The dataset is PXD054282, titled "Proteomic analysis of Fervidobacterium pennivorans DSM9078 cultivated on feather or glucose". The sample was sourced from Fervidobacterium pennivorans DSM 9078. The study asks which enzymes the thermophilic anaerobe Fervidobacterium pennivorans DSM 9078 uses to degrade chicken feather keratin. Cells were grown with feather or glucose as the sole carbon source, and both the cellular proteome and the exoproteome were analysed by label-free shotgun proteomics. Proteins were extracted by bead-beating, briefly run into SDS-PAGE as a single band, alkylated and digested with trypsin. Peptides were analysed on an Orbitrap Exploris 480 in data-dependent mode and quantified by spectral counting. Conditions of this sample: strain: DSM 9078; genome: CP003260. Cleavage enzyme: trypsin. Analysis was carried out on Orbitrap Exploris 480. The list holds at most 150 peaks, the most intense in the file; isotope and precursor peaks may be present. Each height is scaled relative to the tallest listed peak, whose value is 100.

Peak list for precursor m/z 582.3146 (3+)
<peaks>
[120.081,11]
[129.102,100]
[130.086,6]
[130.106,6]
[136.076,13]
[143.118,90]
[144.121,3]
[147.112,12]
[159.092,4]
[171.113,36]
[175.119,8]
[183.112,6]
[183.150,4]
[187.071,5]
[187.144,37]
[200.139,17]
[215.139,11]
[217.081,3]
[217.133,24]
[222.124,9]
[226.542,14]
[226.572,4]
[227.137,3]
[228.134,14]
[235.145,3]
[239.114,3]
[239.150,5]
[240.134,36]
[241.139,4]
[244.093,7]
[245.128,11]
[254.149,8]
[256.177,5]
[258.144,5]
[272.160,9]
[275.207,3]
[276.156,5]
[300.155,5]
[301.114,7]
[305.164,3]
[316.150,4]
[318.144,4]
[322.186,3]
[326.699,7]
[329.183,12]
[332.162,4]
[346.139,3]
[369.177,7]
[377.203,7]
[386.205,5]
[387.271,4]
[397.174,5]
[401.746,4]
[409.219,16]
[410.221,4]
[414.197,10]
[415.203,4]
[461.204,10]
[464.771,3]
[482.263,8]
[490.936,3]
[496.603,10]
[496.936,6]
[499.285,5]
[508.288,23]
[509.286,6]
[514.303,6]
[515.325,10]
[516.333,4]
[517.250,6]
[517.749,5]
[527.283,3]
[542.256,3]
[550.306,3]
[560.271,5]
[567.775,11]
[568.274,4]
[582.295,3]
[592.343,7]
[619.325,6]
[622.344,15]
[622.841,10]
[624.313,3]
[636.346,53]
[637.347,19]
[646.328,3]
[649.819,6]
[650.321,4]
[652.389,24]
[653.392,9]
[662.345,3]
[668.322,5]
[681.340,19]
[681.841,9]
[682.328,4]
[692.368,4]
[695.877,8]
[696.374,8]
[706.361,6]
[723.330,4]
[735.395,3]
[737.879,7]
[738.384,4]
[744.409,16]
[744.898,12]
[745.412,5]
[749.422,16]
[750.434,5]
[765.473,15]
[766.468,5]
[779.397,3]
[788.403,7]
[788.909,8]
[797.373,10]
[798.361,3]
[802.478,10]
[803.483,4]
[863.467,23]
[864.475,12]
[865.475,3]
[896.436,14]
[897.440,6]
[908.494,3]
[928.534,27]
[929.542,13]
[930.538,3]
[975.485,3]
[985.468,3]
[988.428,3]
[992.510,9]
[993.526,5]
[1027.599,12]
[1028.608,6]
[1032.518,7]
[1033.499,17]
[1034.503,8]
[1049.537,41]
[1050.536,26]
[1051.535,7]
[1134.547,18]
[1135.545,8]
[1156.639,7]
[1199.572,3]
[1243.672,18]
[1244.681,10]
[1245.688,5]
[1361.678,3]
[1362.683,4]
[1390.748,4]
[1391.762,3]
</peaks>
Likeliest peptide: EKPFSEVYIHQLVR
ID confidence: very high, 99%
PTMs: none | Theoretical neutral mass: 1743.9308 Da | Backbone bonds with an ion: 11 of 13 | Organism: Fervidobacterium pennivorans | Precursor neutral mass: 1743.922 Da | Residues the ladder does not order: E1-K2, L12-V13
Identified fragments: 240.13 is b2-H2O; 928.53 is y7; 652.39 is y5; 1243.67 is y10; 744.41 is y12^2; 765.47 is y6; 622.34 is y10^2; 929.54 is y7 isotope; 136.08 is imm Y; 1027.60 is y8; 120.08 is imm F; 515.33 is y4; 622.84 is y10^2 isotope; 1244.68 is y10 isotope; 461.20 is internal PFSE; 496.60 is y12^3; 653.39 is y5 isotope; 695.88 is y11^2; 175.12 is y1; 696.37 is y11^2 isotope; 1156.64 is y9; 326.70 is y5^2; 496.94 is y12^3 isotope; 1028.61 is y8 isotope; 514.30 is y8^2; 560.27 is internal PFSEV; 256.18 is y2-H2O; 1245.69 is y10 2nd isotope; 258.14 is b2; 723.33 is internal PFSEVY; 332.16 is internal PFS; 516.33 is y4 isotope; 316.15 is internal SEV; 387.27 is y3; 241.14 is b2-H2O isotope; 1390.75 is y11; 464.77 is y7^2; 1391.76 is y11 isotope; 735.40 is y12-H2O^2; 930.54 is y7 2nd isotope
Likely co-fragmented peptide: GITINITHVEYQTEK/3 at m/z 582.64, with 147.11 is y1; 171.11 is b2; 272.16 is b3; 276.16 is y2; 377.20 is y3; 499.29 is b5; 668.32 is y5; 896.44 is y7; 1033.50 is y8; 1134.55 is y9